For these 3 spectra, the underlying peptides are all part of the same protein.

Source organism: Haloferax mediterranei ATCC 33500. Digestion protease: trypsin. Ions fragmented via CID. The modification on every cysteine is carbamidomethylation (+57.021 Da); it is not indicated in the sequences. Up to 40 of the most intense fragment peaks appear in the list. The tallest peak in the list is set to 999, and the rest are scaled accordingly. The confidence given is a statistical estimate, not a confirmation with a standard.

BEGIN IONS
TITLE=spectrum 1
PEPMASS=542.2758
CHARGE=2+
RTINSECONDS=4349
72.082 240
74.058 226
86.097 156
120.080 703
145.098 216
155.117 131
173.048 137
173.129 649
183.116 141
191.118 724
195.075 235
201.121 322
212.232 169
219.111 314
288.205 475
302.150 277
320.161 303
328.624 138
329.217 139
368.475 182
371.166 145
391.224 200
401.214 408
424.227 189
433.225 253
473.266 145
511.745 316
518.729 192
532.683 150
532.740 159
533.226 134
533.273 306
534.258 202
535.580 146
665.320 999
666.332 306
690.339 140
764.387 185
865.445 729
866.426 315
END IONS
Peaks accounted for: 288.205 is y(2) | 665.320 is y(5) | 764.387 is y(6) | 865.445 is y(7) | 433.225 is y(7)^2 | 219.111 is b(2) | 320.161 is b(3) | 424.227 is y(7)-H2O^2 | 302.150 is b(3)-H2O | 401.214 is b(4)-H2O | 191.118 is a(2) | 533.273 is precursor-H2O^2 | 72.082 is imm(V) | 86.097 is imm(L/I) | 120.080 is imm(F)
Ranking:
1. FATVFDDLR: 95%

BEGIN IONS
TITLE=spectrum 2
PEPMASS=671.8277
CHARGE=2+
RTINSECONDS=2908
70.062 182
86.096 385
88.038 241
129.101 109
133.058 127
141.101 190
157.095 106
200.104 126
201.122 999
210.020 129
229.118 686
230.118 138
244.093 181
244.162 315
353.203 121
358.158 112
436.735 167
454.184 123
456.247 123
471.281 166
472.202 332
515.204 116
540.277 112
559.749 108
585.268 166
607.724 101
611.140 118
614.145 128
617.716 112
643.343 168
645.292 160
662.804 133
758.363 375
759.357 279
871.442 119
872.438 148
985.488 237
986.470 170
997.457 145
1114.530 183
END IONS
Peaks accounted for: 244.162 is y(2) | 471.281 is y(4) | 643.343 is y(6) | 758.363 is y(7) | 871.442 is y(8) | 985.488 is y(9) | 1114.530 is y(10) | 229.118 is b(2) | 358.158 is b(3) | 472.202 is b(4) | 129.101 is y(1)-H2O | 454.184 is b(4)-H2O | 88.038 is a(1) | 201.122 is a(2) | 244.093 is int(EN) | 70.062 is imm(P) | 86.096 is imm(L/I)
Ranking:
1. DIENIDGDNLPK: 99%

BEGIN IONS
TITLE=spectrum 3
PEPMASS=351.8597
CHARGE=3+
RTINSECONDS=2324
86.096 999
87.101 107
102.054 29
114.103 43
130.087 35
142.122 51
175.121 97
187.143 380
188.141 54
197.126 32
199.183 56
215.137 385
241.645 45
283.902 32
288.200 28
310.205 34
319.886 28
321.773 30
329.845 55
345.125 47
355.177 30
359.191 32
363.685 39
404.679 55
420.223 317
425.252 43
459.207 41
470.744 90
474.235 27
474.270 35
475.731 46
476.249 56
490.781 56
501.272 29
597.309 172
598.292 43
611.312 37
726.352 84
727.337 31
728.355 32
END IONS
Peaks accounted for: 175.121 is y(1) | 241.645 is y(4)^2 | 597.309 is y(5) | 726.352 is y(6) | 363.685 is y(6)^2 | 420.223 is y(7)^2 | 470.744 is y(8)^2 | 215.137 is b(2) | 197.126 is b(2)-H2O | 611.312 is b(6)-H2O | 187.143 is a(2) | 459.207 is int(TLED) | 86.096 is imm(L/I) | 102.054 is imm(E) | 87.101 is imm(L/I) iso1
Ranking:
1. LTLEDGIHR: 98%

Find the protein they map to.
Mrr restriction system protein-like protein (mrr, I3R9U5).

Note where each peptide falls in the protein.
DIENIDGDNLPK (166-177), FATVFDDLR (249-257), LTLEDGIHR (341-349).

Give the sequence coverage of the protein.
Residues covered: 30; residues in the protein: 452; coverage: 7%.